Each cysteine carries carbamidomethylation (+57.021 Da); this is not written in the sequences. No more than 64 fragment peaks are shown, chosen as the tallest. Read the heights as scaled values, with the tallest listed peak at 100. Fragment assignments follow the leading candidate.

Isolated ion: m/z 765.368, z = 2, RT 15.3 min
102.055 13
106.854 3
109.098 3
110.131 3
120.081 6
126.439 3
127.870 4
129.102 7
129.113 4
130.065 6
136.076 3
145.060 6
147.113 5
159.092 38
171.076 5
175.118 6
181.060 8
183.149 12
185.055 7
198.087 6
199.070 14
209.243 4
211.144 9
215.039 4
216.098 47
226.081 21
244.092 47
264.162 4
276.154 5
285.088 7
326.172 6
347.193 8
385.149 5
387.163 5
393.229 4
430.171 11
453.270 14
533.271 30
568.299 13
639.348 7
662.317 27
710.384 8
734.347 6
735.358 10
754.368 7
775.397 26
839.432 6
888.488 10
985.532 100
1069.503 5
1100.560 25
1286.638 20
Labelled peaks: 102.055: immonium E | 129.102: y(1)-H2O | 147.113: y(1) | 159.092: immonium W | 183.149: int. PI-CO | 211.144: int. PI | 216.098: a(2) | 226.081: b(2)-H2O | 244.092: b(2) | 276.154: y(2) | 326.172: int. DPI | 347.193: y(3) | 387.163: int. EWA | 430.171: b(3) | 453.270: int. PIIE | 533.271: y(4) | 639.348: int. PIIEW | 662.317: y(5) | 710.384: int. PIIEWA | 775.397: y(6) | 888.488: y(7) | 985.532: y(8) | 1100.560: y(9) | 1286.638: y(10)
Peptide candidates:
  NEWDPIIEWAEK, 99%
Molecular formula: C71H100N16O22
Calculated mass: 1528.7198 Da
Matched intensity: 76%
Bond coverage: 10 of 11
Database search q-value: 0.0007
Measured neutral mass: 1528.721 Da

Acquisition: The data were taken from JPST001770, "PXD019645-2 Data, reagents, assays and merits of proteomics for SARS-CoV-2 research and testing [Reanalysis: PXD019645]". The peptides result from digestion with trypsin. Data acquired on Orbitrap Fusion Lumos.